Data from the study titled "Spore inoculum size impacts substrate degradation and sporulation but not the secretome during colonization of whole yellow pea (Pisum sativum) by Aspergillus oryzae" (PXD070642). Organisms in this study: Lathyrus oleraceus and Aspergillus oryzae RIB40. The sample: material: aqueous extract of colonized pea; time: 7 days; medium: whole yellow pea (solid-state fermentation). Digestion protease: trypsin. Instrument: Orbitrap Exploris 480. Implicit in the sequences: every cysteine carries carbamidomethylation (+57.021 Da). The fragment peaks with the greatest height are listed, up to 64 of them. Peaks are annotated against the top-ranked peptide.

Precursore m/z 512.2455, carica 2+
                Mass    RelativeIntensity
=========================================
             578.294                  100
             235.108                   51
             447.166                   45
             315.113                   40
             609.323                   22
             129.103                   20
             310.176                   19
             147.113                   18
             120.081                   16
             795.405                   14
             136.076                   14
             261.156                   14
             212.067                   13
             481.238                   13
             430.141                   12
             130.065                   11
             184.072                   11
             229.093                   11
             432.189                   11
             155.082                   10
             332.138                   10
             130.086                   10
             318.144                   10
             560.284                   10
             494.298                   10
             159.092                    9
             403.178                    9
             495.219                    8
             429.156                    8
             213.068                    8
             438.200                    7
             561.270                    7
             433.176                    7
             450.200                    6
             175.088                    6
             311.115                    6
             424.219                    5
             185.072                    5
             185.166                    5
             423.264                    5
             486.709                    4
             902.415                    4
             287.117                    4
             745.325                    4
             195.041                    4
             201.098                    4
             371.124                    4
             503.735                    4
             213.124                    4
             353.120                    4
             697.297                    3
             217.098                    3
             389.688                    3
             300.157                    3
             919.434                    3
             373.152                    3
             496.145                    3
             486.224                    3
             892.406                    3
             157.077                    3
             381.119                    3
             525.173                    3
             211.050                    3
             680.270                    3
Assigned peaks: 609.323 y5, 129.103 y1-H2O, 310.176 y2, 147.113 y1, 795.405 y6, 136.076 Imm-Y, 212.067 b2-NH3, 229.093 b2, 130.086 y1-NH3, 494.298 y4, 159.092 Imm-W, 423.264 y3, 201.098 a2, 503.735 precursor-NH3++, 697.297 b6-NH3, 300.157 int. DAL, 373.152 int. WDA
Sequence: NNWDALYK, 99%
Modified residues: none
Molecular formula: C47H66N12O14
Calculated mass: 1022.4821 Da
Error: -5.6 ppm
Explained intensity: 26%
Bond coverage: 6 of 7
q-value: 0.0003
Protein: Aminopeptidase (AO090023000645, Q2UGZ9)
Observed mass: 1022.476 Da